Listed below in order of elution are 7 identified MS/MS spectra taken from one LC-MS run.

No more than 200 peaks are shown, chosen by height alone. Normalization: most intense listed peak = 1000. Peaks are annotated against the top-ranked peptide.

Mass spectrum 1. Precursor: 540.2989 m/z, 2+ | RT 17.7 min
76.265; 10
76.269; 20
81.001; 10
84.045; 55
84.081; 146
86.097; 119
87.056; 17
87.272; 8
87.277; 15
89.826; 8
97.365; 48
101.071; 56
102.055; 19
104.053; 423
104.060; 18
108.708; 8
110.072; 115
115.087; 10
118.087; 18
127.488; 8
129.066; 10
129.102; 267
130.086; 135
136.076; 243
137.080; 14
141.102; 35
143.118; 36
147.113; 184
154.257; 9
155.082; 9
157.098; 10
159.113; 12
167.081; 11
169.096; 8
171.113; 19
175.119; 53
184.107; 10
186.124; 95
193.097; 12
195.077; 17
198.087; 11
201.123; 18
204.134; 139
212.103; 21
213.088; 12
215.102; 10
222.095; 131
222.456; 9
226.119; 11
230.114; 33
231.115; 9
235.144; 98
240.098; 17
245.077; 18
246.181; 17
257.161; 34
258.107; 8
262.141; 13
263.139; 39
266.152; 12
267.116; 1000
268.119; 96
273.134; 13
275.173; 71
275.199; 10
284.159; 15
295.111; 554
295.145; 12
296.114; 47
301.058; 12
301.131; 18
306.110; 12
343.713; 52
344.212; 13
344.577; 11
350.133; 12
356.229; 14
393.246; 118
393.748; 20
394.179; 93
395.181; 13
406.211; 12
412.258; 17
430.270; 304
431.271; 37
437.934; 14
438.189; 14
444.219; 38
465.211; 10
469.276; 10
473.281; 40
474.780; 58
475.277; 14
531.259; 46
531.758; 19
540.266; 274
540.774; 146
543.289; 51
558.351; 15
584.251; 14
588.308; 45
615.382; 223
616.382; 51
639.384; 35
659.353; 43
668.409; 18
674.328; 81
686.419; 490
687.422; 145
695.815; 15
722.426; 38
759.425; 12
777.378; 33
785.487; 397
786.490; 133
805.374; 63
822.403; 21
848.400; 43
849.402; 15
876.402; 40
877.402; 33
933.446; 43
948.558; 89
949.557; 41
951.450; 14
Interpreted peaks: 84.081 is immonium K-NH3, 101.071 is internal AG-CO, 104.053 is immonium M, 129.066 is internal AG, 129.102 is y1-H2O, 130.086 is y1-NH3, 136.076 is immonium Y, 137.080 is immonium Y isotope, 143.118 is internal VA-CO, 147.113 is y1, 171.113 is internal VA, 186.124 is internal GK, 235.144 is internal YV-CO, 246.181 is y2, 257.161 is internal AGK, 263.139 is internal YV, 266.152 is internal PSV-H2O, 267.116 is a2, 268.119 is a2 isotope, 284.159 is internal PSV, 295.111 is b2, 296.114 is b2 isotope, 343.713 is y7 2+, 344.212 is y7 2+ isotope, 356.229 is internal VAGK, 393.246 is y8 2+, 393.748 is y8 2+ isotope, 394.179 is b3, 395.181 is b3 isotope, 412.258 is y4-H2O, 430.270 is y4, 431.271 is y4 isotope, 465.211 is b4, 474.780 is y9 2+, 475.277 is y9 2+ isotope, 615.382 is y6, 616.382 is y6 isotope, 668.409 is y7-H2O, 686.419 is y7, 687.422 is y7 isotope, 785.487 is y8, 786.490 is y8 isotope, 948.558 is y9, 949.557 is y9 isotope
First choice: MYVAGKPSVK
Certainty: high, 99%
Theoretical neutral mass: 1078.5845 Da

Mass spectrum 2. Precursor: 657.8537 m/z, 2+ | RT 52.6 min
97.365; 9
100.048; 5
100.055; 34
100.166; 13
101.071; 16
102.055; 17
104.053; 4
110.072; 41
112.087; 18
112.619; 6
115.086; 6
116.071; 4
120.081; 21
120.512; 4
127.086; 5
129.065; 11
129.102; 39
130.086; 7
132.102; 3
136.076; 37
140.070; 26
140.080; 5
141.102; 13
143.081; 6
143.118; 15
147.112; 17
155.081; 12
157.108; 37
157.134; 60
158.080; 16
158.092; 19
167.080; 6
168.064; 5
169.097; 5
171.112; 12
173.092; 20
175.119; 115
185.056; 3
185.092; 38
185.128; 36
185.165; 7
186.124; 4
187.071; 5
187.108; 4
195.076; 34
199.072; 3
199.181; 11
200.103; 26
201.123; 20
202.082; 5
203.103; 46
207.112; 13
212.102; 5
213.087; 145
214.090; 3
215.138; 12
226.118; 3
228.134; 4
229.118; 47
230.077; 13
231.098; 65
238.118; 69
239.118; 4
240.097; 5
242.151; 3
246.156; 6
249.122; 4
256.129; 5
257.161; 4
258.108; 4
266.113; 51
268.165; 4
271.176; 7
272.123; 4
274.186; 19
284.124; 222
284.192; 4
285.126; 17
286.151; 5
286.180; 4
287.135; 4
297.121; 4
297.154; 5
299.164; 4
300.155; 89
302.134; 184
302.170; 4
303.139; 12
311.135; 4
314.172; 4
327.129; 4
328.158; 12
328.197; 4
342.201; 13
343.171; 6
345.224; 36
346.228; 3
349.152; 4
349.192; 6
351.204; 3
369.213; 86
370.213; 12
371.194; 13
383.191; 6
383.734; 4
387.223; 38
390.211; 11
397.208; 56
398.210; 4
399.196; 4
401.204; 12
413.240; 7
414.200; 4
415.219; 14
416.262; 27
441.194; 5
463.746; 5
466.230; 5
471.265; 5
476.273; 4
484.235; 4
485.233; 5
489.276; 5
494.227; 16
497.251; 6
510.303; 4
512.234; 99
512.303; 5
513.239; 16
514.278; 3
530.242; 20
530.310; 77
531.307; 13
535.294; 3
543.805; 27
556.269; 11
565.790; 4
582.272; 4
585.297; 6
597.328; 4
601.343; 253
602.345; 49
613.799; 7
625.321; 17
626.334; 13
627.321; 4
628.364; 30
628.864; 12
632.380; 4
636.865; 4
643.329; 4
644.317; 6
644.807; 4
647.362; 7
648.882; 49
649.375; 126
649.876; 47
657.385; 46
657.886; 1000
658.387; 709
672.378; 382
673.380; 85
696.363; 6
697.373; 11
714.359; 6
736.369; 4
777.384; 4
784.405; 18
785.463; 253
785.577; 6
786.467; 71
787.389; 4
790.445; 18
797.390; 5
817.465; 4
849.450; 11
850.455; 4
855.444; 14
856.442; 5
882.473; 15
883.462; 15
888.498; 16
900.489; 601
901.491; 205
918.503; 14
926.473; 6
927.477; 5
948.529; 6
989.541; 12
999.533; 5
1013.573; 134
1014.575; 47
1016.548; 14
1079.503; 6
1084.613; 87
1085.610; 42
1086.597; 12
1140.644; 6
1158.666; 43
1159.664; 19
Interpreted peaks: 102.055 is a1, 112.087 is immonium R-NH3, 115.086 is internal AA-CO, 143.081 is internal AA, 143.118 is internal AV-CO, 155.081 is internal TA-H2O, 157.108 is y1-H2O, 157.134 is internal AI-CO, 158.092 is y1-NH3, 171.112 is internal AV, 173.092 is internal TA, 175.119 is y1, 185.128 is internal AI, 201.123 is internal ID-CO, 203.103 is a2, 213.087 is b2-H2O, 214.090 is b2-H2O isotope, 229.118 is internal ID, 231.098 is b2, 242.151 is internal AAV, 257.161 is y2-NH3, 274.186 is y2, 284.124 is b3-H2O, 285.126 is b3-H2O isotope, 300.155 is internal AID, 302.134 is b3, 303.139 is b3 isotope, 328.197 is y3-NH3, 342.201 is internal IDL, 345.224 is y3, 346.228 is y3 isotope, 371.194 is internal DLAA, 387.223 is a4, 397.208 is b4-H2O, 398.210 is b4-H2O isotope, 401.204 is internal TAID, 413.240 is internal AIDL, 415.219 is b4, 416.262 is y4, 512.234 is b5-H2O, 513.239 is b5-H2O isotope, 530.242 is b5, 530.310 is y5, 601.343 is y6, 602.345 is y6 isotope, 625.321 is b6-H2O, 643.329 is b6, 672.378 is y7, 673.380 is y7 isotope, 696.363 is b7-H2O, 785.463 is y8, 786.467 is y8 isotope, 882.473 is y9-H2O, 883.462 is y9-NH3, 900.489 is y9, 901.491 is y9 isotope, 1013.573 is y10, 1014.575 is y10 isotope, 1084.613 is y11, 1085.610 is y11 isotope
First choice: ETAIDLAANAAVR
Certainty: high, 99%
Theoretical neutral mass: 1313.6939 Da

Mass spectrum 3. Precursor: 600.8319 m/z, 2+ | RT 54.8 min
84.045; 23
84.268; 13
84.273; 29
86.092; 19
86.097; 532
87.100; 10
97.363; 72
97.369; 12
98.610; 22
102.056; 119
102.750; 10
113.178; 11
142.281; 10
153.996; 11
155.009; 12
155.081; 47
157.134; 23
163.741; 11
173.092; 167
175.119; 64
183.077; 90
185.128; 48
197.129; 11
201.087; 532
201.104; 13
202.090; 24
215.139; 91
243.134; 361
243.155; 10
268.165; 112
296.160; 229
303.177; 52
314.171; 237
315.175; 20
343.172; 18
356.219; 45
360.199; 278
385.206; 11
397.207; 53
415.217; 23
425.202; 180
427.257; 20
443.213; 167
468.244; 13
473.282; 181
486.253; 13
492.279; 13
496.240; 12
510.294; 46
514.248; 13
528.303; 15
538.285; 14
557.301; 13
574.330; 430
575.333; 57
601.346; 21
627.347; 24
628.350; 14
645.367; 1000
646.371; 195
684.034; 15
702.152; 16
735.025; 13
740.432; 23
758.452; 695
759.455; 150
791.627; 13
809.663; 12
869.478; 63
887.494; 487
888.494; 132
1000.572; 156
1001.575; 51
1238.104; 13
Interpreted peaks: 84.045 is immonium E-H2O, 86.097 is immonium L/I, 87.100 is immonium L/I isotope, 102.056 is a1, 157.134 is internal AL-CO, 173.092 is a2, 175.119 is y1, 183.077 is b2-H2O, 185.128 is internal AL, 197.129 is internal TL-H2O, 201.087 is b2, 202.090 is b2 isotope, 215.139 is internal TL, 243.134 is internal LE, 296.160 is b3-H2O, 303.177 is y3, 314.171 is b3, 315.175 is b3 isotope, 343.172 is y4-NH3, 356.219 is internal LEI, 360.199 is y4, 415.217 is a4, 425.202 is b4-H2O, 427.257 is internal ALEI, 443.213 is b4, 473.282 is y5, 492.279 is y10-NH3 2+, 538.285 is b5-H2O, 557.301 is y6-NH3, 574.330 is y6, 575.333 is y6 isotope, 645.367 is y7, 646.371 is y7 isotope, 758.452 is y8, 759.455 is y8 isotope, 869.478 is y9-H2O, 887.494 is y9, 888.494 is y9 isotope, 1000.572 is y10, 1001.575 is y10 isotope
First choice: EALEIATLGGAR
Certainty: high, 99%
Theoretical neutral mass: 1199.6510 Da

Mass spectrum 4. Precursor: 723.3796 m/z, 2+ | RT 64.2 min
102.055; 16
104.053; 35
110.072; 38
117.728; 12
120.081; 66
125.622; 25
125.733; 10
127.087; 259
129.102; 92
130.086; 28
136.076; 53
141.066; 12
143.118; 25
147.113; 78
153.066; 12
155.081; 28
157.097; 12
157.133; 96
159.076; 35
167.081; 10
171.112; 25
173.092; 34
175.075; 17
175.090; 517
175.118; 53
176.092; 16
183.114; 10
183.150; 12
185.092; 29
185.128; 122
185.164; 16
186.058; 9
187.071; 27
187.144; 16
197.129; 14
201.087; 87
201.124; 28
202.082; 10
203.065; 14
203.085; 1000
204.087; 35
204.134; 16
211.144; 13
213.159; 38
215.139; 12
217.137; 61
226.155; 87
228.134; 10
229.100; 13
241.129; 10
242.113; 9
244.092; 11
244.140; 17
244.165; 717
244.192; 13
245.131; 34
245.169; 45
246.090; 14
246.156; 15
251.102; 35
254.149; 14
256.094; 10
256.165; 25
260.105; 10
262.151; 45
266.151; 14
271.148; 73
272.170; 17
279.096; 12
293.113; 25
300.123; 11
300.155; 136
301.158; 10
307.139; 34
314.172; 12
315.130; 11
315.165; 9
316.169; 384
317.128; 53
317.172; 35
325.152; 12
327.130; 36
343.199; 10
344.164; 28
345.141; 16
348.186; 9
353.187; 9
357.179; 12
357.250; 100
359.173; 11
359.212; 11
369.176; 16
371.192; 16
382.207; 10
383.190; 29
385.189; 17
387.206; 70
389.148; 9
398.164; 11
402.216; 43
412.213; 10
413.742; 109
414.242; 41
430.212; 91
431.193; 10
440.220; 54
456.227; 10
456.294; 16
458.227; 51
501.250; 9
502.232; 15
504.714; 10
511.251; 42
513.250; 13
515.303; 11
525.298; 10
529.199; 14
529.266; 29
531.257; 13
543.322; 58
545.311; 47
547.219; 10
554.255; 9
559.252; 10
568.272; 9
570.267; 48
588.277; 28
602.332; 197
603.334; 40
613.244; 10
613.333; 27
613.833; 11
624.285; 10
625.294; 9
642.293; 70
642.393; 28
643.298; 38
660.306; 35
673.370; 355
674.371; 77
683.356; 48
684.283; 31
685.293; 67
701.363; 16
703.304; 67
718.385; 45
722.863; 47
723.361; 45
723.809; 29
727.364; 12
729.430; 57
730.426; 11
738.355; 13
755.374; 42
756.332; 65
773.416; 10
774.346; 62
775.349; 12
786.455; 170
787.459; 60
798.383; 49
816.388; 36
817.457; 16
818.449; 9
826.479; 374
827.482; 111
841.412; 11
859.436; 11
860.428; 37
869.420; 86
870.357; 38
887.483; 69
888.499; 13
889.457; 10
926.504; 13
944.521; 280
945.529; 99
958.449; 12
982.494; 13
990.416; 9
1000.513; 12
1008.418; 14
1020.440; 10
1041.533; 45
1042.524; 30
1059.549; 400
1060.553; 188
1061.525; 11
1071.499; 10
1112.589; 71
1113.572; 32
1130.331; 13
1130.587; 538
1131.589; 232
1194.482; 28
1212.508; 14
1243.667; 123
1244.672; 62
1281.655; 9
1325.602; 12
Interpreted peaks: 104.053 is immonium M, 129.102 is y1-H2O, 130.086 is y1-NH3, 141.066 is internal GT-H2O, 147.113 is y1, 157.133 is internal IA-CO, 159.076 is internal GT, 175.090 is a2, 176.092 is a2 isotope, 183.150 is internal IP-CO, 185.128 is internal IA, 187.071 is internal AD, 187.144 is internal TI-CO, 197.129 is internal TI-H2O, 203.085 is b2, 204.087 is b2 isotope, 211.144 is internal IP, 215.139 is internal TI, 217.137 is internal MI-CO, 226.155 is y2-H2O, 244.092 is internal ADG, 244.165 is y2, 245.131 is internal MI, 245.169 is y2 isotope, 246.090 is internal GGM, 300.155 is internal IAD, 301.158 is internal IAD isotope, 316.169 is b3, 317.128 is internal AGGM, 317.172 is b3 isotope, 343.199 is internal GTIA, 345.141 is internal ADGT, 357.179 is internal IADG, 357.250 is y3, 359.173 is internal GGMI, 359.212 is a4, 387.206 is b4, 431.193 is internal MIAD, 502.232 is b5, 531.257 is a6, 545.311 is y5, 559.252 is b6, 602.332 is y6, 603.334 is y6 isotope, 613.333 is y13-H2O 2+, 613.833 is y13-H2O 2+ isotope, 642.293 is b7-H2O, 643.298 is b7-H2O isotope, 660.306 is b7, 673.370 is y7, 674.371 is y7 isotope, 755.374 is b8-H2O, 786.455 is y8, 787.459 is y8 isotope, 926.504 is y10-H2O, 944.521 is y10, 945.529 is y10 isotope, 1041.533 is y11-H2O, 1059.549 is y11, 1060.553 is y11 isotope, 1071.499 is b12-H2O, 1130.587 is y12, 1131.589 is y12 isotope, 1243.667 is y13, 1244.672 is y13 isotope
First choice: AMIADGTIAGGMIPK
Certainty: high, 99%
Theoretical neutral mass: 1444.7418 Da

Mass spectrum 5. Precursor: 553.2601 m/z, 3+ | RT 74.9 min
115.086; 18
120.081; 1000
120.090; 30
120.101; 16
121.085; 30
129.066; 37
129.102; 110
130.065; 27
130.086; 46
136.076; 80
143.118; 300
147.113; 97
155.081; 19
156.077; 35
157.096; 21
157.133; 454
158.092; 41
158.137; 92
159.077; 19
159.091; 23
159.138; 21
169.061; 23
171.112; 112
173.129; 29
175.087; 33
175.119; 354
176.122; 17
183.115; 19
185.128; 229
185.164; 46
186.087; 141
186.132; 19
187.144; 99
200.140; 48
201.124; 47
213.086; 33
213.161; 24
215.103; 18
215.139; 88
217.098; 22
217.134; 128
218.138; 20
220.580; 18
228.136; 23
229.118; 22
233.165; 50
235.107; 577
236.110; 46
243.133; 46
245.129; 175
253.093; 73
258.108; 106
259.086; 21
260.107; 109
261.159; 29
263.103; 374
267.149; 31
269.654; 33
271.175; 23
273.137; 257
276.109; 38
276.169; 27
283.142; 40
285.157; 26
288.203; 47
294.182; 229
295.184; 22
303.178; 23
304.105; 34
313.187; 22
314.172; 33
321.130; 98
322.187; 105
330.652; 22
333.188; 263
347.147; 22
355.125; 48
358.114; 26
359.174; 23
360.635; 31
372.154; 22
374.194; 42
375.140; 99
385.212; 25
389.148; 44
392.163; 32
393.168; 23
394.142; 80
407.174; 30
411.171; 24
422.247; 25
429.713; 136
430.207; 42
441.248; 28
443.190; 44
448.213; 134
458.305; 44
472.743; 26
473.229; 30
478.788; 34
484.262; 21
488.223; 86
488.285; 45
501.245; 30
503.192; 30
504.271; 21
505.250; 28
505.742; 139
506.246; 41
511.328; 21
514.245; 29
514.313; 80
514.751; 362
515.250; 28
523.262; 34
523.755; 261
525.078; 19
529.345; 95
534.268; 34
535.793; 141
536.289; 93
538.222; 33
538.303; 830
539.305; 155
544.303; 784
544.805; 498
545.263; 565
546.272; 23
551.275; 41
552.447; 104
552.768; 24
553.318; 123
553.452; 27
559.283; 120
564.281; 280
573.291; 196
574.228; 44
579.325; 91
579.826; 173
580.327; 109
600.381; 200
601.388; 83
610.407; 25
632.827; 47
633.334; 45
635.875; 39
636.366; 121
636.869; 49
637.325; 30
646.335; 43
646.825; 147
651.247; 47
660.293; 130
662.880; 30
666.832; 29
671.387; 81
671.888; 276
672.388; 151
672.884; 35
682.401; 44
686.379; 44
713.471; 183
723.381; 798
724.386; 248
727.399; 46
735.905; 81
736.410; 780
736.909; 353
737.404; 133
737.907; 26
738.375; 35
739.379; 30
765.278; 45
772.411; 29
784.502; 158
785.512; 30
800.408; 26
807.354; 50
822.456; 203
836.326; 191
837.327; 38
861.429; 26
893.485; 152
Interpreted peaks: 120.081 is immonium F, 121.085 is immonium F isotope, 129.102 is y1-H2O, 130.086 is y1-NH3, 147.113 is y1, 228.136 is internal AVG, 235.107 is a2, 236.110 is a2 isotope, 263.103 is b2, 269.654 is y4 2+, 276.169 is y2-H2O, 283.142 is internal GQP, 285.157 is internal NAV, 294.182 is y2, 295.184 is y2 isotope, 372.154 is internal QEN, 389.148 is internal MQE, 394.142 is b3, 407.174 is internal FMQ, 430.207 is internal GQPF, 441.248 is y3, 443.190 is internal QENA, 503.192 is internal MQEN, 504.271 is y9 2+, 538.303 is y4, 539.305 is y4 isotope, 632.827 is y11 2+, 633.334 is y11 2+ isotope, 651.247 is b5, 723.381 is y6, 724.386 is y6 isotope, 765.278 is b6, 822.456 is y7, 836.326 is b7, 837.327 is b7 isotope, 893.485 is y8
First choice: DFMQENAVGQPFFK
Certainty: high, 99%
Theoretical neutral mass: 1656.7606 Da

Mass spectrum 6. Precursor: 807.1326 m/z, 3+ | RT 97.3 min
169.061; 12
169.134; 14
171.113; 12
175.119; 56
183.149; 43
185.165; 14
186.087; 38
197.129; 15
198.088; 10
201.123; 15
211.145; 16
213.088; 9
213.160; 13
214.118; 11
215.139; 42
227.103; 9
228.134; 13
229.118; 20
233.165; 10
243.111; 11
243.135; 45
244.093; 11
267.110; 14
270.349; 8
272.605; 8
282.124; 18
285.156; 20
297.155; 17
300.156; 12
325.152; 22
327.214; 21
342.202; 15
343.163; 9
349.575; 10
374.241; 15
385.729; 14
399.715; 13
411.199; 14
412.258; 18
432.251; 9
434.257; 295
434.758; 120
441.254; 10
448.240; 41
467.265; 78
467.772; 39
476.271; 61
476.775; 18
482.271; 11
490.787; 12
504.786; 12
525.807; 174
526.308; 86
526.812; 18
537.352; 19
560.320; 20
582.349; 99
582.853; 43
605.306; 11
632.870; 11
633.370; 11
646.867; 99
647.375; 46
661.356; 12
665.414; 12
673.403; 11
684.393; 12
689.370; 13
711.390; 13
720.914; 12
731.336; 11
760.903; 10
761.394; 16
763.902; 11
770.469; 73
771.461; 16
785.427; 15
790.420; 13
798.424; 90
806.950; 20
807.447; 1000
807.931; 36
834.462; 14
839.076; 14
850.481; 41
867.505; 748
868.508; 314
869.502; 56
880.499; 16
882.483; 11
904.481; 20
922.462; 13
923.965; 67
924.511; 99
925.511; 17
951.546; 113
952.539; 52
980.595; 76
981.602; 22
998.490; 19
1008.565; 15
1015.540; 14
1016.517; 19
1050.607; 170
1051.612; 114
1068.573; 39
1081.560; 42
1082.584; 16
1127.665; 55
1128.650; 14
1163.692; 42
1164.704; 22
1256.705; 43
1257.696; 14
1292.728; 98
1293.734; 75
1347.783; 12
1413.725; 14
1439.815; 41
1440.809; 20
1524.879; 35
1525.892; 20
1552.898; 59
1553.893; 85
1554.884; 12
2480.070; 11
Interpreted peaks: 171.113 is internal GI, 175.119 is y1, 183.149 is internal IP-CO, 185.165 is internal VI-CO, 186.087 is internal QG, 197.129 is internal IT-H2O, 201.123 is internal TV, 211.145 is internal IP, 213.160 is internal VI, 215.139 is internal IT, 243.111 is internal QGG, 243.135 is internal IE, 285.156 is internal VGQ, 327.214 is b3, 342.202 is internal VIE, 385.729 is y7 2+, 434.257 is y8 2+, 434.758 is y8 2+ isotope, 441.254 is y4-H2O, 467.265 is b10-H2O 2+, 476.271 is b10 2+, 476.775 is b10 2+ isotope, 525.807 is b11 2+, 526.308 is b11 2+ isotope, 526.812 is b11 2+ 2nd isotope, 537.352 is b5, 560.320 is y5, 582.349 is b12 2+, 582.853 is b12 2+ isotope, 646.867 is b13 2+, 665.414 is b6, 673.403 is y6, 711.390 is b14-H2O 2+, 850.481 is y8-NH3, 867.505 is y8, 868.508 is y8 isotope, 880.499 is b9, 951.546 is b10, 980.595 is y9, 981.602 is y9 isotope, 1050.607 is b11, 1051.612 is b11 isotope, 1127.665 is y10, 1163.692 is b12, 1164.704 is b12 isotope, 1256.705 is y11, 1292.728 is b13, 1293.734 is b13 isotope, 1439.815 is b14, 1440.809 is b14 isotope, 1552.898 is b15, 1553.893 is b15 isotope, 1554.884 is b15 2nd isotope
First choice: RGIPIQGGTAVIEFLPPITVGQR
Certainty: high, 99%
Theoretical neutral mass: 2418.3747 Da

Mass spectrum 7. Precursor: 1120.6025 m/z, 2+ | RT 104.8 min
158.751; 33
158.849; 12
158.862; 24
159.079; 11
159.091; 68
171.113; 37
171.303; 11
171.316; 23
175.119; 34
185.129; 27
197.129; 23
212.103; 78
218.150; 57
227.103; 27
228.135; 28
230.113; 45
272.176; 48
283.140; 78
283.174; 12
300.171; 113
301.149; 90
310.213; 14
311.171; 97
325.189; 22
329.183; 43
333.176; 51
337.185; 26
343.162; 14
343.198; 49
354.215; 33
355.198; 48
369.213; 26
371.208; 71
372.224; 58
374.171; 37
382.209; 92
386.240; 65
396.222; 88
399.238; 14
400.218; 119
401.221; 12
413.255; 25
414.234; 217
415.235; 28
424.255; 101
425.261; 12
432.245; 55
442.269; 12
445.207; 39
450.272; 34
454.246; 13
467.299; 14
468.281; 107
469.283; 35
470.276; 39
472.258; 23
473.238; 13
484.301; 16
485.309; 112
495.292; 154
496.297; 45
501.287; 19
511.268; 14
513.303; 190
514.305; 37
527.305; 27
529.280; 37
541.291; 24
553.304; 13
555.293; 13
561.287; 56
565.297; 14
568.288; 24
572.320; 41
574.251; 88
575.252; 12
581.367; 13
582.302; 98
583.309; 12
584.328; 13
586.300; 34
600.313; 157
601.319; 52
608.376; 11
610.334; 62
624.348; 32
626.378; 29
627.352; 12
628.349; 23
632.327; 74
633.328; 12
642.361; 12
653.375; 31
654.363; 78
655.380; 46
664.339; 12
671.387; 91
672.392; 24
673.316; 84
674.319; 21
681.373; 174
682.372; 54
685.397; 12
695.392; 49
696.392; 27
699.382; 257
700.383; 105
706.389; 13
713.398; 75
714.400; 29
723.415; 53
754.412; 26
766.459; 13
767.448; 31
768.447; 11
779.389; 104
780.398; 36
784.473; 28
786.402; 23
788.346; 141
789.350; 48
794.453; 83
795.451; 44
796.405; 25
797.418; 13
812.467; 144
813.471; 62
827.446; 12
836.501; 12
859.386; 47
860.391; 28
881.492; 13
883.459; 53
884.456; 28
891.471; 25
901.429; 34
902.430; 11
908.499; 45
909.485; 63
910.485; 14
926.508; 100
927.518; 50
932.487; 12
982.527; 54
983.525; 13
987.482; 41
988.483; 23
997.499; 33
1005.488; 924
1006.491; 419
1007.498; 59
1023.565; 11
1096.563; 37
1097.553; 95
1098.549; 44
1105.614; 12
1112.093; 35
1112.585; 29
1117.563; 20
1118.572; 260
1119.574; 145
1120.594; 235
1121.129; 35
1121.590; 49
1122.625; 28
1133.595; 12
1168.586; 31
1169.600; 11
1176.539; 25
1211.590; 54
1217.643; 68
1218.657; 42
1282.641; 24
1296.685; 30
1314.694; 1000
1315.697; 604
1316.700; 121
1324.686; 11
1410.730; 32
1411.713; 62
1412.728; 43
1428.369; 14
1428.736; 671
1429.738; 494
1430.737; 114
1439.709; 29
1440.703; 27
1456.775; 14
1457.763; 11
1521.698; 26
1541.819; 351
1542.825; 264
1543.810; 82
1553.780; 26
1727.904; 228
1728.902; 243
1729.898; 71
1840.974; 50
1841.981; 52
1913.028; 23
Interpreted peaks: 159.091 is immonium W, 171.113 is b2, 185.129 is internal AL, 197.129 is internal PV, 212.103 is internal NP, 218.150 is y2, 227.103 is internal PE, 228.135 is b3, 230.113 is internal AGT, 272.176 is internal LW-CO, 300.171 is internal LW, 301.149 is internal AGTA, 310.213 is internal PVL, 311.171 is b4-H2O, 325.189 is internal INP, 329.183 is b4, 333.176 is y3, 343.198 is internal GTAL, 371.208 is internal ALW, 372.224 is a5, 374.171 is internal PEF, 382.209 is b5-H2O, 400.218 is b5, 401.221 is b5 isotope, 413.255 is internal LWI, 414.234 is y4-H2O, 415.235 is y4-H2O isotope, 424.255 is internal INPV, 425.261 is internal INPV isotope, 432.245 is y4, 445.207 is internal PEFA, 472.258 is internal TALW, 485.309 is a6, 495.292 is b6-H2O, 496.297 is b6-H2O isotope, 511.268 is internal WINP, 513.303 is b6, 514.305 is b6 isotope, 561.287 is y5, 574.251 is internal PEFAE, 575.252 is internal PEFAE isotope, 600.313 is y11-H2O 2+, 632.327 is y6, 633.328 is y6 isotope, 671.387 is a7, 672.392 is a7 isotope, 673.316 is internal PEFAEV, 674.319 is internal PEFAEV isotope, 681.373 is b7-H2O, 682.372 is b7-H2O isotope, 699.382 is b7, 700.383 is b7 isotope, 779.389 is y7, 780.398 is y7 isotope, 784.473 is a8, 794.453 is b8-H2O, 795.451 is b8-H2O isotope, 812.467 is b8, 813.471 is b8 isotope, 908.499 is b9-H2O, 909.485 is b9-NH3, 910.485 is b9-NH3 isotope, 926.508 is b9, 927.518 is b9 isotope, 987.482 is y9-H2O, 988.483 is y9-H2O isotope, 1005.488 is y9, 1006.491 is y9 isotope, 1007.498 is y9 2nd isotope, 1023.565 is b10, 1105.614 is b11-NH3, 1112.093 is precursor-NH3 2+, 1112.585 is precursor-NH3 2+ isotope, 1118.572 is y10, 1119.574 is y10 isotope, 1120.594 is precursor 2+, 1122.625 is b11, 1217.643 is y11, 1218.657 is y11 isotope, 1296.685 is y12-H2O, 1314.694 is y12, 1315.697 is y12 isotope, 1316.700 is y12 2nd isotope, 1410.730 is y13-H2O, 1411.713 is y13-NH3, 1412.728 is y13-NH3 isotope, 1428.736 is y13, 1429.738 is y13 isotope, 1430.737 is y13 2nd isotope, 1541.819 is y14, 1542.825 is y14 isotope, 1727.904 is y15, 1728.902 is y15 isotope, 1729.898 is y15 2nd isotope, 1840.974 is y16, 1841.981 is y16 isotope
First choice: VAGTALWINPVLPEFAEVDAK
Certainty: high, 99%
Theoretical neutral mass: 2239.1889 Da

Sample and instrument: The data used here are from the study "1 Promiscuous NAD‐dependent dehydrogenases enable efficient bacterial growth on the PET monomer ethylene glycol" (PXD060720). Sample organism: Paracoccus denitrificans SD1. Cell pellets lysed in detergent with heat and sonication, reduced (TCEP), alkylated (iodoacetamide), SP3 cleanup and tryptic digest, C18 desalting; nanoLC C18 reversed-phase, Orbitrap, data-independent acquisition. Experimental condition: material: cells. Proteolysis: trypsin. The peptide ions were fragmented by HCD; the mass spectrometer was Orbitrap Exploris 480.